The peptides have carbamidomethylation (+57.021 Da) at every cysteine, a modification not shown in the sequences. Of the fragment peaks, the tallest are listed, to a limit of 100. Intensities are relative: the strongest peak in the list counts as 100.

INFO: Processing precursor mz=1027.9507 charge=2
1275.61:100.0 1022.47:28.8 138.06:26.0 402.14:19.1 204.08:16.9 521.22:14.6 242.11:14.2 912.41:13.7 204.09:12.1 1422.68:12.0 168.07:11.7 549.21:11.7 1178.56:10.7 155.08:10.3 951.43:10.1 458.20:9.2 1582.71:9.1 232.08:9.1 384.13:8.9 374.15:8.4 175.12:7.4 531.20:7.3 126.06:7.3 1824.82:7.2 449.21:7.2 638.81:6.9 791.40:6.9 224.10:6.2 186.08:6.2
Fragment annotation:
| m/z | ion |
|---|---|
| 155.08 | int(PG) |
| 175.12 | y1 |
| 204.08 | a2 |
| 224.10 | int(PGS-H2O) |
| 232.08 | b2 |
| 242.11 | int(PGS) |
| 402.14 | int(PGSC) |
| 549.21 | int(PGSCF) |
| 791.40 | y8 |
| 912.41 | y18++ |
| 951.43 | y9 |
| 1022.47 | y10 |
| 1178.56 | y12 |
| 1275.61 | y13 |
| 1422.68 | y14 |
| 1582.71 | y15 |
Best match: CAPGSCFPGVACTQTASGAR
Estimated confidence: 90%
Modifications: only the fixed ones
Explained intensity: 68%
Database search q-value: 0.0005
From protein: Cartilage oligomeric matrix protein (COMP, F6U3D3)
Organism: Equus caballus
Neutral mass: 2053.887 Da
Cleavage: one end was not made by the enzyme
Order taken from the database: C1-A2, P3-S5, G9-V10, T13-A19

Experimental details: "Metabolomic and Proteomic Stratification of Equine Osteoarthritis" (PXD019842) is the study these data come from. Organism: Equus caballus. Digestion: trypsin. Instrument: Q Exactive.